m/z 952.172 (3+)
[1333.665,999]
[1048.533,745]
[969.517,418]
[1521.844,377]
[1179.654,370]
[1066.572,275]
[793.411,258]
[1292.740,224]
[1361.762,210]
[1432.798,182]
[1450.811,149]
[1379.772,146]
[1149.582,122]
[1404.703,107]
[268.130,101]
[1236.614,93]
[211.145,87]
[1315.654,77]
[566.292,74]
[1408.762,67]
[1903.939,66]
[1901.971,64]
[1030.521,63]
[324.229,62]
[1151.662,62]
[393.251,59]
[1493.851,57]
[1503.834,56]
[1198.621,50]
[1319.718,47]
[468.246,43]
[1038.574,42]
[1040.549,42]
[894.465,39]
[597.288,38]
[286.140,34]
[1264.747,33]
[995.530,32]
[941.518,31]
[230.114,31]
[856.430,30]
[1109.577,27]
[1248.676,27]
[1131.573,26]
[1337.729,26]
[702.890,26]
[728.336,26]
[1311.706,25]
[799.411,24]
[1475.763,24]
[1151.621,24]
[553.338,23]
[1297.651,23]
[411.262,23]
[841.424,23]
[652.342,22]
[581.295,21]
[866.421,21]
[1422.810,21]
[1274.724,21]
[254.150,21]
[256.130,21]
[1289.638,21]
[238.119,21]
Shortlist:
  KLGHSEFGLPILSAAPSTPGTPVESSFK, 0.99
Elemental formula: C130H204N32O40
Calculated monoisotopic mass: 2853.4913 Da
Intensity explained: 89%
Backbone bonds with an ion: 17 of 27
Source protein: Biotin carboxylase (SMACR_09567, A0A8S8ZG96)
Species: Sordaria macrospora
Precursor neutral mass: 2853.494 Da
Stretches of unproven order: K1-E6, P19-G20, P22-V23, S25-K28
Ions assigned: 1333.67 -> y13 | 1048.53 -> y10 | 969.52 -> b9 | 1521.84 -> b15 | 1179.65 -> b11 | 1066.57 -> b10 | 793.41 -> y7 | 1292.74 -> b12 | 1361.76 -> b13-H2O | 1432.80 -> b14-H2O | 1450.81 -> b14 | 1379.77 -> b13 | 1149.58 -> y11 | 1404.70 -> y14 | 268.13 -> int. PST-H2O | 1236.61 -> y12 | 211.15 -> int. LP | 1315.65 -> y13-H2O | 566.29 -> y11-H2O^2 | 1030.52 -> y10-H2O | 324.23 -> int. LPI | 1151.66 -> a11 | 1493.85 -> a15 | 1503.83 -> b15-H2O | 468.25 -> y4 | 1038.57 -> a10 | 894.47 -> y8 | 597.29 -> y5 | 286.14 -> int. PST | 1264.75 -> a12 | 941.52 -> a9 | 230.11 -> int. SAA | 856.43 -> b8 | 1131.57 -> y11-H2O | 799.41 -> b7 | 553.34 -> int. PILSAA | 411.26 -> int. PILS | 652.34 -> b6 | 581.30 -> int. PGTPVE | 1422.81 -> a14 | 1274.72 -> b12-H2O | 256.13 -> int. APS | 238.12 -> int. APS-H2O

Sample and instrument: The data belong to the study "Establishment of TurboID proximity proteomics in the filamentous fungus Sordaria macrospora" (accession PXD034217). This one is from Sordaria macrospora. Mycelium ground in liquid nitrogen, lysed, SDS-denatured; biotinylated proteins enriched on Strep-Tactin Sepharose, short SDS-PAGE, in-gel trypsin digest, C18 StageTips; nanoLC C18 50 cm, Q Exactive HF, HCD, label-free quantification (MaxQuant). Sample conditions: material: mycelium; medium: Sordaria Westergaard's medium with 50 nM biotin and 40 mg/L arginine; time: 4 days growth; treatment: biotin boost 10 µM, 30 min; extract: biotin affinity purification (Strep-Tactin). Cleaved with trypsin. The mass spectrometer was Q Exactive HF. Fragment peaks have been charge-reduced to 1+ wherever their charge could be determined.